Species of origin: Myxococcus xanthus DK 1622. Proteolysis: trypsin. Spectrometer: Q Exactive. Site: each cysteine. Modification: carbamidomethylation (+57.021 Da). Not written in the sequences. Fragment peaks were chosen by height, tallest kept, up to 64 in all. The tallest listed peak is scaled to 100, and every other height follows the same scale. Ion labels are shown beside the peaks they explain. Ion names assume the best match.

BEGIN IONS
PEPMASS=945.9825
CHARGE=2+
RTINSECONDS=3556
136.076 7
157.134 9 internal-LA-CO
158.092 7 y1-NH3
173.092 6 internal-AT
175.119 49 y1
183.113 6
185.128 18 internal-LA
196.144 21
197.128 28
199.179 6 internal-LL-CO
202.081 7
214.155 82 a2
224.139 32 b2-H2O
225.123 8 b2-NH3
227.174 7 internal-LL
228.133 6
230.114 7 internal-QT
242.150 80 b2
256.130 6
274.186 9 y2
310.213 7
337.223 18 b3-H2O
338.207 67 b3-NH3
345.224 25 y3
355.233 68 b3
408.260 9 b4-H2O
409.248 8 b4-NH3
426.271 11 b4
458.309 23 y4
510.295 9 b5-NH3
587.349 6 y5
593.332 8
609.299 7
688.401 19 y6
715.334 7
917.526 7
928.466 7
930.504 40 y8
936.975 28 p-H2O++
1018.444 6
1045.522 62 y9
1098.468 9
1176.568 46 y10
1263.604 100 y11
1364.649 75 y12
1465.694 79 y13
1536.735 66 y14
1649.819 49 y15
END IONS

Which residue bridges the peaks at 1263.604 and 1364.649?
They sit 101.045 apart, and that matches threonine (T) (residue mass 101.048).

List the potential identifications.
QLLATTSMDNQTELAVR (confidence 0.99)

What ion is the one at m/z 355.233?
The ion b3 accounts for m/z 355.233: the first 3 residues (QLL), charge 1+.

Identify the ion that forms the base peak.
That peak, m/z 1263.604, is y11: the last 11 residues (SMDNQTELAVR), charge 1+.